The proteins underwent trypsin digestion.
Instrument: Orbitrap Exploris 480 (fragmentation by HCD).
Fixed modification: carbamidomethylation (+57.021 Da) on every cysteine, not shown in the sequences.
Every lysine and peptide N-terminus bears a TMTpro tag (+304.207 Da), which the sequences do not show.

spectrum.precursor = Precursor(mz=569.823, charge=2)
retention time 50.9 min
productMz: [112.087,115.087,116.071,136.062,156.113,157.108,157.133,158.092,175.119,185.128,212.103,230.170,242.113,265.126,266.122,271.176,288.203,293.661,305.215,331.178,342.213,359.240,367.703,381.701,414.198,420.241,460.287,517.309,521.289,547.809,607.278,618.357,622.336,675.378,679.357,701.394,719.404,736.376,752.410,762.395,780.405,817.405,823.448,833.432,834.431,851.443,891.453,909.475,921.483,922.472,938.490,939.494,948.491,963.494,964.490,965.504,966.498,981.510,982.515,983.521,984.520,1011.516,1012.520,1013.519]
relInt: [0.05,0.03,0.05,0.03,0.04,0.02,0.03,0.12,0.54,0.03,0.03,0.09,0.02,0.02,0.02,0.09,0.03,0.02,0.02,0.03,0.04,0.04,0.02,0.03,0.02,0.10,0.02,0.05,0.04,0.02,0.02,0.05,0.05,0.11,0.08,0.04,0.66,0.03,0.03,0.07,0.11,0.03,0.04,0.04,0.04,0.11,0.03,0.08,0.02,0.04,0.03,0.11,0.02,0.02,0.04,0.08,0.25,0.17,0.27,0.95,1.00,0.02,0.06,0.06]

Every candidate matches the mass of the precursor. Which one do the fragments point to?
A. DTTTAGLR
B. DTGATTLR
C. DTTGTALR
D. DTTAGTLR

Option C.

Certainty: very high
Ions assigned: y7 (719.404), y1 (175.119), y1-NH3 (158.092), b6 (851.443), b5 (780.405), b1 (420.241), y2-NH3 (271.176), b4 (679.357), b5-H2O (762.395), y6 (618.357), b3 (622.336), imm. R-NH3 (112.087), y5 (517.309), b2 (521.289), y3 (359.240), y7-H2O (701.394), y3-NH3 (342.213), a6 (823.448), b6-H2O (833.432), y2 (288.203), a5 (752.410), y4 (460.287), whole tag (305.215), y1-H2O (157.108)